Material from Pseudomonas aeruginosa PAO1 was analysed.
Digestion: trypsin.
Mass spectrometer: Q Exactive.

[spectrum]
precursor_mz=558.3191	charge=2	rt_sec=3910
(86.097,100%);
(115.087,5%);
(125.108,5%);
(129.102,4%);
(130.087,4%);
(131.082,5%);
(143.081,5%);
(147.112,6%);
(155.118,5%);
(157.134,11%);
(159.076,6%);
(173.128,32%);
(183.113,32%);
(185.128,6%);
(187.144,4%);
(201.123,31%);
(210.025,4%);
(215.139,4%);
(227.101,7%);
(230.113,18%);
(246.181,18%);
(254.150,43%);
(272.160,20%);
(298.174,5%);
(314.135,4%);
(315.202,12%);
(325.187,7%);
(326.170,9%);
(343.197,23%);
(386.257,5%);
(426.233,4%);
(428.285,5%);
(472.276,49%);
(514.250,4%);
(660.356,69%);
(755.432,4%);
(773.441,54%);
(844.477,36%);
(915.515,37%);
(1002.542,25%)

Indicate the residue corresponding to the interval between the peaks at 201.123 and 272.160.
Gap 71.037: alanine (A), residue mass 71.037.

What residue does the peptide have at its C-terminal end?
The residue is lysine (K).

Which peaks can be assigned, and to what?
86.097 immonium L/I
115.087 int(AA-28)
129.102 y(1)-18
130.087 y(1)-17
131.082 int(SA-28)
143.081 int(AA)
147.112 y(1)
157.134 int(AL-28)
159.076 int(SA)
173.128 a(2)
183.113 b(2)-18
185.128 int(AL)
187.144 int(LT-28)
201.123 b(2)
215.139 int(LT)
227.101 int(PE)
230.113 int(SAA)
246.181 y(2)
254.150 b(3)-18
272.160 b(3)
314.135 int(SPE)
315.202 a(4)
325.187 b(4)-18
326.170 int(PEV)
343.197 b(4)
472.276 y(4)
660.356 y(6)
755.432 y(7)-18
773.441 y(7)
844.477 y(8)
915.515 y(9)
1002.542 y(10)

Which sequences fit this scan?
LSAALTSPEVK 99%

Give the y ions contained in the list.
y1, y2, y4, y6, y7, y8, y9 and y10.